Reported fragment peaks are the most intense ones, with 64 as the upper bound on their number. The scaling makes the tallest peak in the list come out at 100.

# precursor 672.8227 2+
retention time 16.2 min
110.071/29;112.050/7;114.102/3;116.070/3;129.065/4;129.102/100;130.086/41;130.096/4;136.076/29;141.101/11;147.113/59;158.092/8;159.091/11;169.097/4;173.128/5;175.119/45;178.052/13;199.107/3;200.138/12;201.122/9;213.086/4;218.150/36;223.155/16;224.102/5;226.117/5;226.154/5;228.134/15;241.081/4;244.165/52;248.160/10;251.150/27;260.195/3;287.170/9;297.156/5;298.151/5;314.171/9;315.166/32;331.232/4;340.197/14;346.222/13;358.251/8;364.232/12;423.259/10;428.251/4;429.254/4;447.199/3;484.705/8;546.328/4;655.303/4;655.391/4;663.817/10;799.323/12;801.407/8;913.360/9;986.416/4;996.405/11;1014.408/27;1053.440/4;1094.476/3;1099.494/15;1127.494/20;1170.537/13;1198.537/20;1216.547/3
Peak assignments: [(147.113, "y1"), (218.150, "y2"), (331.232, "y3"), (546.328, "y6"), (241.081, "b2"), (799.323, "b7"), (913.360, "b9"), (1014.408, "b10"), (1127.494, "b11"), (1198.537, "b12"), (129.102, "y1-18"), (130.086, "y1-17"), (200.138, "y2-18"), (201.122, "y2-17"), (996.405, "b10-18"), (213.086, "a2"), (986.416, "a10"), (1099.494, "a11"), (1170.537, "a12"), (663.817, "p-18^2")]
Peptide candidates:
1. [-17.0265]-QETGREDGGTLAK	confident
Modifications: cyclisation to pyroglutamate on the N-terminus
Elemental formula: C54H89N17O23
Theoretical neutral mass: 1343.6317 Da
Bond coverage: 6 of 12
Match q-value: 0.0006
Protein match: Ubiquitin carboxyl-terminal hydrolase 8 (USP8, P40818)
Residues: 139-151
Organism: Homo sapiens
Order not fixed by the main ion series: Q1-E2, T3-D7

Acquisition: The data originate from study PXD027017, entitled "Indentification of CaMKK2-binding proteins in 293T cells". Organism(s): Homo sapiens. Affinity pull-down of Flag-tagged CaMKK2 from 293T cells under cystine starvation to identify CaMKK2-binding proteins. Flag-CaMKK2 immunoprecipitate is compared with an empty vector Flag control. Sample conditions: strain: HEK293T; material: cells; genotype: overexpression of Flag-CaMKK2; treatment: pull-down with bait Flag-CaMKK2; extract: anti-Flag immunoprecipitate. The digestion used trypsin. Instrument used: Q Exactive. Fragmentation used: HCD.